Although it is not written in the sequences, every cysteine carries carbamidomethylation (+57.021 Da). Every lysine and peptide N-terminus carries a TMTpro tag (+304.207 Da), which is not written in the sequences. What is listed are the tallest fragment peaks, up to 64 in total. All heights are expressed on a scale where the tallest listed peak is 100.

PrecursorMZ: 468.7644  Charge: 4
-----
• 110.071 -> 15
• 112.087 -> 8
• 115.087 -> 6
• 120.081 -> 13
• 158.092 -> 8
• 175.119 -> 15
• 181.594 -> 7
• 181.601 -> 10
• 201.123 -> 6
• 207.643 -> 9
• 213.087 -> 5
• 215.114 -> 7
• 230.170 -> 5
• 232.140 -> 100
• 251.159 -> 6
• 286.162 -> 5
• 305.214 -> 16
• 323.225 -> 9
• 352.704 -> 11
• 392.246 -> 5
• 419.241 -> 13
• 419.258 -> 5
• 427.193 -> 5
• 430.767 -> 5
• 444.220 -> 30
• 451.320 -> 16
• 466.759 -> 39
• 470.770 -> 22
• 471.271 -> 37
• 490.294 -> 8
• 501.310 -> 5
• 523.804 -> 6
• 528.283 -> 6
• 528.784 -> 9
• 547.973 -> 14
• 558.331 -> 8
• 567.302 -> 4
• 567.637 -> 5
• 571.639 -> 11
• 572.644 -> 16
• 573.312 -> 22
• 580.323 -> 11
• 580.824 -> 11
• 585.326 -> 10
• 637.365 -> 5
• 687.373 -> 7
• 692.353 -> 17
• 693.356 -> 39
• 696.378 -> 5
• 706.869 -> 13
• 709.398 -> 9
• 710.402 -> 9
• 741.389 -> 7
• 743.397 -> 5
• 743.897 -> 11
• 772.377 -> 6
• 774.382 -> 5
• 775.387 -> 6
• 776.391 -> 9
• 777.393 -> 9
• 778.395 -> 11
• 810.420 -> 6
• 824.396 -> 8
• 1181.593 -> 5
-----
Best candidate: RGGELDINLRPDGR (near certain)
Mods: only the fixed ones; Elemental formula: C72[13C]7H135N25[15N]2O25; Calculated mass: 1871.0298 Da; Cleavages seen: 7 of 13; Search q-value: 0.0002; Measured neutral mass: 1871.028 Da
Peak labels:
-----
• 110.071 -> 15 "?"
• 112.087 -> 8 "imm. R-NH3"
• 115.087 -> 6 "?"
• 120.081 -> 13 "?"
• 158.092 -> 8 "y_1-NH3"
• 175.119 -> 15 "y_1"
• 181.594 -> 7 "?"
• 181.601 -> 10 "?"
• 201.123 -> 6 "?"
• 207.643 -> 9 "?"
• 213.087 -> 5 "?"
• 215.114 -> 7 "y_2-NH3"
• 230.170 -> 5 "?"
• 232.140 -> 100 "y_2"
• 251.159 -> 6 "b_2-NH3++"
• 286.162 -> 5 "?"
• 305.214 -> 16 "intact tag"
• 323.225 -> 9 "?"
• 352.704 -> 11 "b_4++"
• 392.246 -> 5 "?"
• 419.241 -> 13 "?"
• 419.258 -> 5 "?"
• 427.193 -> 5 "y_4-NH3"
• 430.767 -> 5 "?"
• 444.220 -> 30 "y_4"
• 451.320 -> 16 "?"
• 466.759 -> 39 "b_6++"
• 470.770 -> 22 "y_8++"
• 471.271 -> 37 "?"
• 490.294 -> 8 "?"
• 501.310 -> 5 "b_2-NH3"
• 523.804 -> 6 "?"
• 528.283 -> 6 "y_9++"
• 528.784 -> 9 "?"
• 547.973 -> 14 "?"
• 558.331 -> 8 "b_3-NH3"
• 567.302 -> 4 "?"
• 567.637 -> 5 "?"
• 571.639 -> 11 "?"
• 572.644 -> 16 "?"
• 573.312 -> 22 "?"
• 580.323 -> 11 "b_8++"
• 580.824 -> 11 "b_8++ iso1"
• 585.326 -> 10 "?"
• 637.365 -> 5 "?"
• 687.373 -> 7 "b_4-NH3"
• 692.353 -> 17 "?"
• 693.356 -> 39 "?"
• 696.378 -> 5 "y_6-NH3"
• 706.869 -> 13 "?"
• 709.398 -> 9 "?"
• 710.402 -> 9 "?"
• 741.389 -> 7 "?"
• 743.397 -> 5 "?"
• 743.897 -> 11 "?"
• 772.377 -> 6 "?"
• 774.382 -> 5 "?"
• 775.387 -> 6 "?"
• 776.391 -> 9 "?"
• 777.393 -> 9 "?"
• 778.395 -> 11 "?"
• 810.420 -> 6 "y_7-NH3"
• 824.396 -> 8 "?"
• 1181.593 -> 5 "?"
-----

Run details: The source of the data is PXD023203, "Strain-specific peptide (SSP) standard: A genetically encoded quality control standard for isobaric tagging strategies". The sample was obtained from Mus musculus. Experimental condition: material: liver; mixed channels: liver from 8 mouse strains (129S1/SvImJ, A/J, C57BL/6J, CAST/EiJ, NOD/ShiLtJ, NZO/HlLtJ, PWK/PhJ, WSB/EiJ). The proteins underwent trypsin digestion. These are HCD spectra acquired on Orbitrap Eclipse.